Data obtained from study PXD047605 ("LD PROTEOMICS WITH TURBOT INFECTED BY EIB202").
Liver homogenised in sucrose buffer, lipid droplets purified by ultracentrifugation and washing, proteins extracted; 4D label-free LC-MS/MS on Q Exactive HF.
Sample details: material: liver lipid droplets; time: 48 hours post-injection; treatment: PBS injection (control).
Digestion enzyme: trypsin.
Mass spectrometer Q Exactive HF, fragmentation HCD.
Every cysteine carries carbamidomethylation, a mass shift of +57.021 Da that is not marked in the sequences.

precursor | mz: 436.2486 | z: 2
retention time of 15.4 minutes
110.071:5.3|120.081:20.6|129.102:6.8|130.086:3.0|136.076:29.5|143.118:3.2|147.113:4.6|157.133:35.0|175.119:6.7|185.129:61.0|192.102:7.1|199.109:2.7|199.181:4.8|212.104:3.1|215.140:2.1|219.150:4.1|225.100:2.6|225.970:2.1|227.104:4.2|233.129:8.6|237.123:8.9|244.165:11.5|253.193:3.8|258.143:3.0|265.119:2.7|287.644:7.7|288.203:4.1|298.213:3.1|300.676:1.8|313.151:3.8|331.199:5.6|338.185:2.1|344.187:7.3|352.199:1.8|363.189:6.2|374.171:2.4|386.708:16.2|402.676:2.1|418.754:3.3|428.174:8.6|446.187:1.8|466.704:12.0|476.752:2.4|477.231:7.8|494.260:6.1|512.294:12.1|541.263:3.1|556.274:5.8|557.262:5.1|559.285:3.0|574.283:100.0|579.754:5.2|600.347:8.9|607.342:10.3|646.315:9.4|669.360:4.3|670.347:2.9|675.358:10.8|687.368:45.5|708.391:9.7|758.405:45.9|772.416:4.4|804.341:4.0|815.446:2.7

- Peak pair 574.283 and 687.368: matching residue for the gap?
  The residue mass of leucine or isoleucine (L/I) is 113.084, which matches the gap of 113.085.

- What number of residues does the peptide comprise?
  Number of residues: 8.

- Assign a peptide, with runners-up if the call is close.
  IALPNTDK
Probability: 99%
Next best: none found

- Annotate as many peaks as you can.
  y_1-H2O+ (129.102); y_1-NH3+ (130.086); y_1+ (147.113); a_2+ (157.133); b_2+ (185.129); int. PN (212.104); y_5++ (287.644); b_3+ (298.213); int. PNT (313.151); y_6++ (344.187); y_3+ (363.189); int. PNTD (428.174); y_4+ (477.231); y_5-H2O+ (556.274); y_5-NH3+ (557.262); y_5+ (574.283); y_6-H2O+ (669.360); y_6-NH3+ (670.347); y_6+ (687.368); y_7+ (758.405)